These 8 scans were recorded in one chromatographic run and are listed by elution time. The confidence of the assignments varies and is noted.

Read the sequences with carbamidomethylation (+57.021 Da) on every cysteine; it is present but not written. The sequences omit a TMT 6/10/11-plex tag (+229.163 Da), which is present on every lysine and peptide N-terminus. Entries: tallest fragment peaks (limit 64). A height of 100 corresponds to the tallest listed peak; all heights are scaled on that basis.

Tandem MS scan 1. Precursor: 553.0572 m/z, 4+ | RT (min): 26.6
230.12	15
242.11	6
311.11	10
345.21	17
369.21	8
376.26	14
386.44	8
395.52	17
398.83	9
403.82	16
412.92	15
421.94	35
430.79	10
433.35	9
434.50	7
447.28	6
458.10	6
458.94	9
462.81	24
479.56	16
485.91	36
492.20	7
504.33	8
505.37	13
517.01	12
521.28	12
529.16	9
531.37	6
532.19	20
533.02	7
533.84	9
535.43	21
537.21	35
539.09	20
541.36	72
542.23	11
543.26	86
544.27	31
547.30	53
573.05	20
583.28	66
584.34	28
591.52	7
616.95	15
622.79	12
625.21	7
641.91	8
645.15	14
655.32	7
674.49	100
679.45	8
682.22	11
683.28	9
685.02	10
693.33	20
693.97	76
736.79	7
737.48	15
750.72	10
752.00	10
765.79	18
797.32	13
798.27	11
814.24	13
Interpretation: DTHPGSPGSPGPALRPLPAR - 98%
Modified residues: only the fixed ones
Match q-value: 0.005
Fragment assignments: 447.28 = y_8++ | 645.15 = y_13++ | 693.33 = y_14++ | 736.79 = y_15++ | 765.79 = y_16++ | 814.24 = y_17++ | 543.26 = y_17+++ | 345.21 = b_1+ | 583.28 = b_3+ | 737.48 = b_5+ | 369.21 = b_5++ | 412.92 = b_6++ | 573.05 = y_11++ or b_10-H2O++ | 584.34 = b_3+ M+1

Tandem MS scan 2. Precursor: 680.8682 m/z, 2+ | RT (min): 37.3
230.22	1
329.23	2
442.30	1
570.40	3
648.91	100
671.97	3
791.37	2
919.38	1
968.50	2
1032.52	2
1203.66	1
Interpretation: VIQPMGM[Oxidation]SPR - 50% / VIQPM[Oxidation]GMSPR - 40%
Fragment assignments, taking the likeliest candidate: 791.37 = y_7+ | 919.38 = y_8+ | 1032.52 = y_9+ | 329.23 = b_1+ | 442.30 = b_2+ | 570.40 = b_3+ | 671.97 = precursor-H2O++

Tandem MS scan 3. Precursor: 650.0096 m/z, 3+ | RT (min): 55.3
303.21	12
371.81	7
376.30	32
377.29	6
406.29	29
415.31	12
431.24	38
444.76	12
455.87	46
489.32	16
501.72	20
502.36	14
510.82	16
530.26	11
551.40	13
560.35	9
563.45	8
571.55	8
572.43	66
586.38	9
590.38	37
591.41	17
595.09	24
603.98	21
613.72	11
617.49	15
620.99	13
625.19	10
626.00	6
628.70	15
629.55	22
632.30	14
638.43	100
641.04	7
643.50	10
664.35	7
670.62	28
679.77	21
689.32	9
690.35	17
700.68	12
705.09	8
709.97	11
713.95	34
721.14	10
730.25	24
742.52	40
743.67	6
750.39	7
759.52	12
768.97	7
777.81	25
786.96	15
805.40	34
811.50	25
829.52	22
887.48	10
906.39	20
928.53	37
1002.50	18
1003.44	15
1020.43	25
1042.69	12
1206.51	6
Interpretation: LVNSVSVNTDCVQQR - 99%
Modified residues: only the fixed ones
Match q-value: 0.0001
Fragment assignments: 303.21 = y_2+ | 431.24 = y_3+ | 530.26 = y_4+ | 690.35 = y_5+ | 805.40 = y_6+ | 906.39 = y_7+ | 1020.43 = y_8+ | 510.82 = y_8++ | 560.35 = y_9++ | 1206.51 = y_10+ | 603.98 = y_10++ | 643.50 = b_4+ | 742.52 = b_5+ | 371.81 = b_5++ | 829.52 = b_6+ | 928.53 = b_7+ | 1042.69 = b_8+ | 572.43 = b_9++ | 709.97 = b_11++ | 759.52 = b_12++ | 887.48 = b_14++ | 1002.50 = y_8-H2O+ | 551.40 = y_9-H2O++ | 811.50 = b_6-H2O+ | 455.87 = b_7-H2O++ | 563.45 = b_9-H2O++ | 620.99 = b_10-H2O++ | 750.39 = b_12-H2O++ | 743.67 = b_5+ M+1

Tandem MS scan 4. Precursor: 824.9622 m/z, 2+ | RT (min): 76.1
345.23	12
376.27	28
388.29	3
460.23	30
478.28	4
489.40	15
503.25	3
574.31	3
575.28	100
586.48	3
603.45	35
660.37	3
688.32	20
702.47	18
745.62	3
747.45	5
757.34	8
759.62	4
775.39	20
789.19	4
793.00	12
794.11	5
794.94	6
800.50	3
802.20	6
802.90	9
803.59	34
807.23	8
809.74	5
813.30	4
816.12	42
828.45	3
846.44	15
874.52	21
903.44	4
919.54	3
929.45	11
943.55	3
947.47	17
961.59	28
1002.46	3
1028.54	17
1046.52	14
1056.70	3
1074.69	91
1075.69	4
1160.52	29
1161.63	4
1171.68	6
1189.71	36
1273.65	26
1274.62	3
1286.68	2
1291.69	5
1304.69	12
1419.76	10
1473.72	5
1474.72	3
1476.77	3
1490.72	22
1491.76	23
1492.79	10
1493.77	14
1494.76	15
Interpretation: DDDLSATVNIK - 99%
Modified residues: only the fixed ones
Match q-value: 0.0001
Fragment assignments: 376.27 = y_1+ | 489.40 = y_2+ | 603.45 = y_3+ | 702.47 = y_4+ | 803.59 = y_5+ | 874.52 = y_6+ | 961.59 = y_7+ | 1074.69 = y_8+ | 1189.71 = y_9+ | 1304.69 = y_10+ | 345.23 = b_1+ | 460.23 = b_2+ | 575.28 = b_3+ | 688.32 = b_4+ | 775.39 = b_5+ | 846.44 = b_6+ | 947.47 = b_7+ | 1046.52 = b_8+ | 1160.52 = b_9+ | 1273.65 = b_10+ | 943.55 = y_7-H2O+ | 1056.70 = y_8-H2O+ | 1171.68 = y_9-H2O+ | 1286.68 = y_10-H2O+ | 757.34 = b_5-H2O+ | 828.45 = b_6-H2O+ | 929.45 = b_7-H2O+ | 1028.54 = b_8-H2O+ | 660.37 = a_4+ | 747.45 = a_5+ | 919.54 = a_7+ | 816.12 = precursor-H2O++ | 1075.69 = y_8+ M+1 | 1161.63 = b_9+ M+1 | 1274.62 = b_10+ M+1

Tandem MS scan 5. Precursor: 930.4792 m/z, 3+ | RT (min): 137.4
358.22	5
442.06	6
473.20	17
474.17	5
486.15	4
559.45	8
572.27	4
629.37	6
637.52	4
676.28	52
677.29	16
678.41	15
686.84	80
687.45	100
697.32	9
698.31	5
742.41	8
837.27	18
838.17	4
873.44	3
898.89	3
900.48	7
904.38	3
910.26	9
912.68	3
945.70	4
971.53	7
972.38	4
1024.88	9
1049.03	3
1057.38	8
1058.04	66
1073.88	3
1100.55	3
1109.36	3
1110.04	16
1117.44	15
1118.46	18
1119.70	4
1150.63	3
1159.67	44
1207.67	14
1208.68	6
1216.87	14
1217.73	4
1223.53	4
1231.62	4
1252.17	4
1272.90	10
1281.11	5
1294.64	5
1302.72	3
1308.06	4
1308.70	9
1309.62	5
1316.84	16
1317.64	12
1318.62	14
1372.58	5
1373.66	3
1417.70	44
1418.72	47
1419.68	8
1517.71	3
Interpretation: QDVGISAAFLADVRPQTDGCNGLR - 99%
Modified residues: only the fixed ones
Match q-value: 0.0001
Fragment assignments: 676.28 = y_6+ | 1117.44 = y_10+ | 1372.58 = y_12+ | 686.84 = y_12++ | 910.26 = y_16++ | 945.70 = y_17++ | 1024.88 = y_19++ | 1110.04 = y_21++ | 1216.87 = y_23++ | 358.22 = b_1+ | 473.20 = b_2+ | 572.27 = b_3+ | 629.37 = b_4+ | 742.41 = b_5+ | 900.48 = b_7+ | 971.53 = b_8+ | 1118.46 = b_9+ | 1231.62 = b_10+ | 1302.72 = b_11+ | 1417.70 = b_12+ | 837.27 = b_14++ | 1058.04 = b_18++ | 1308.06 = b_23++ | 1207.67 = y_23-H2O++ | 474.17 = b_2+ M+1 | 677.29 = y_6+ M+1 | 972.38 = b_8+ M+1 | 1373.66 = y_12+ M+1 | 1418.72 = b_12+ M+1

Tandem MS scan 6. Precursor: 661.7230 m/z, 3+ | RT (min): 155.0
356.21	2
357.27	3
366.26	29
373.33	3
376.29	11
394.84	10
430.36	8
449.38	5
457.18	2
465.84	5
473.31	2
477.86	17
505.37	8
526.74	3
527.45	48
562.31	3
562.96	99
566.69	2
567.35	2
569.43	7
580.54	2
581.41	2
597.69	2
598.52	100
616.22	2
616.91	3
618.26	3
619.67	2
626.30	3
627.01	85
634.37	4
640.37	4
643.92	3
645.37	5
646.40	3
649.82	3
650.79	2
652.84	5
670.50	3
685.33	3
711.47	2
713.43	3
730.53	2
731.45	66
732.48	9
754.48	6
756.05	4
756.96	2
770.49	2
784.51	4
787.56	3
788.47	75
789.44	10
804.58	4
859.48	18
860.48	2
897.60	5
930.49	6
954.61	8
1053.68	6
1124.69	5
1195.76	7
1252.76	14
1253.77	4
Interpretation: DLLVNIGVAAGPEEK - 99%
Modified residues: only the fixed ones
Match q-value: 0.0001
Fragment assignments: 376.29 = y_1+ | 505.37 = y_2+ | 634.37 = y_3+ | 731.45 = y_4+ | 366.26 = y_4++ | 788.47 = y_5+ | 394.84 = y_5++ | 859.48 = y_6+ | 930.49 = y_7+ | 465.84 = y_7++ | 670.50 = b_4+ | 784.51 = b_5+ | 897.60 = b_6+ | 954.61 = b_7+ | 477.86 = b_7++ | 1053.68 = b_8+ | 527.45 = b_8++ | 1124.69 = b_9+ | 562.96 = b_9++ | 1195.76 = b_10+ | 598.52 = b_10++ | 1252.76 = b_11+ | 627.01 = b_11++ | 804.58 = b_14++ | 713.43 = y_4-H2O+ | 770.49 = y_5-H2O+ | 732.48 = y_4+ M+1 | 789.44 = y_5+ M+1 | 860.48 = y_6+ M+1 | 1253.77 = b_11+ M+1

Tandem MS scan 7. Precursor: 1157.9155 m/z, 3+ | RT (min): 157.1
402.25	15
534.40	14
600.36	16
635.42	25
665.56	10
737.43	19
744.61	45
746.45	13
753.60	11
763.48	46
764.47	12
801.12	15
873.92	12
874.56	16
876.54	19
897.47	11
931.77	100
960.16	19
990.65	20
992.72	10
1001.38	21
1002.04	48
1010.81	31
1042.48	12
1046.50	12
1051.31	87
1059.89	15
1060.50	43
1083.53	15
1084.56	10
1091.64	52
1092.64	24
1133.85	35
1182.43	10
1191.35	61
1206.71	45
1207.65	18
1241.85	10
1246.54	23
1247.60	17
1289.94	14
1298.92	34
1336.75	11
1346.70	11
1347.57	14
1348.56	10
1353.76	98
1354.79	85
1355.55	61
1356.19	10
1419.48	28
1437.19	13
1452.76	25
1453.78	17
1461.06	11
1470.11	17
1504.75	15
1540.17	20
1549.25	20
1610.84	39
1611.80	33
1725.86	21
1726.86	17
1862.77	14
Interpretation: GDVVHCWYTGTLQDGTVFDTNIQTSAK - 99%
Modified residues: only the fixed ones
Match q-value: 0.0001
Fragment assignments: 534.40 = y_3+ | 635.42 = y_4+ | 763.48 = y_5+ | 876.54 = y_6+ | 990.65 = y_7+ | 1091.64 = y_8+ | 1206.71 = y_9+ | 1353.76 = y_10+ | 1452.76 = y_11+ | 1610.84 = y_13+ | 1725.86 = y_14+ | 1437.19 = y_23++ | 402.25 = b_2+ | 600.36 = b_4+ | 737.43 = b_5+ | 897.47 = b_6+ | 1083.53 = b_7+ | 1246.54 = b_8+ | 1347.57 = b_9+ | 753.60 = b_11++ | 873.92 = b_13++ | 931.77 = b_14++ | 960.16 = b_15++ | 1010.81 = b_16++ | 1060.50 = b_17++ | 1133.85 = b_18++ | 1191.35 = b_19++ | 1241.85 = b_20++ | 1298.92 = b_21++ | 1419.48 = b_23++ | 1470.11 = b_24++ | 746.45 = y_5-NH3+ | 1336.75 = y_10-NH3+ | 764.47 = y_5+ M+1 | 1084.56 = b_7+ M+1 | 1092.64 = y_8+ M+1 | 1207.65 = y_9+ M+1 | 1247.60 = b_8+ M+1 | 1348.56 = b_9+ M+1 | 1354.79 = y_10+ M+1 | 1453.78 = y_11+ M+1 | 1611.80 = y_13+ M+1 | 1726.86 = y_14+ M+1

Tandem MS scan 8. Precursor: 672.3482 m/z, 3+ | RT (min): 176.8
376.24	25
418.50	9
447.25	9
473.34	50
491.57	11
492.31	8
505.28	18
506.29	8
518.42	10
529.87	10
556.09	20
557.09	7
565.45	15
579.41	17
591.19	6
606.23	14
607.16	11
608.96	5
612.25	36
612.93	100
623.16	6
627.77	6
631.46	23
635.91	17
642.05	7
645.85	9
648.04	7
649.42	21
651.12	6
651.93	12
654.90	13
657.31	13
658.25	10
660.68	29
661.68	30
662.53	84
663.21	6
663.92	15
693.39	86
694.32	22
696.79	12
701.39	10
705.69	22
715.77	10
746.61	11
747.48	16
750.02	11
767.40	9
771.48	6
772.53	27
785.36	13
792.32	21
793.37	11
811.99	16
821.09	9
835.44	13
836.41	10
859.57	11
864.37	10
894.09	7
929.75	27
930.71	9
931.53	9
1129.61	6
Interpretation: GQFCIFQLVSTESNR - 90%
Modified residues: only the fixed ones
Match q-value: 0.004
Fragment assignments: 376.24 = y_3+ | 505.28 = y_4+ | 606.23 = y_5+ | 693.39 = y_6+ | 835.44 = b_5+ | 556.09 = b_7++ | 612.25 = b_8++ | 661.68 = b_9++ | 705.69 = b_10++ | 506.29 = y_4+ M+1 | 694.32 = y_6+ M+1

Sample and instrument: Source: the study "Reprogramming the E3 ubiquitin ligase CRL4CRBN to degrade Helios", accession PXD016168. Sampled organism(s): Homo sapiens. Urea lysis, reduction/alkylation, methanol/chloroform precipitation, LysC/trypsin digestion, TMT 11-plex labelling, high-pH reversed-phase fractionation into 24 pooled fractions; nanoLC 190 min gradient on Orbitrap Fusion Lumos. The sample: run type: fraction series; strain: Jurkat; material: cells; health: T-cell acute lymphoblastic leukemia cell line; time: 4 hours; tmt channels: vehicle (DMSO) x3, ALV1 1 µM, ALV2 1 µM; fraction: 3. Enzyme used for proteolysis: trypsin. Note that the data were acquired on Orbitrap Fusion Lumos with CID fragmentation. Fragment m/z values are accurate only to about 0.5.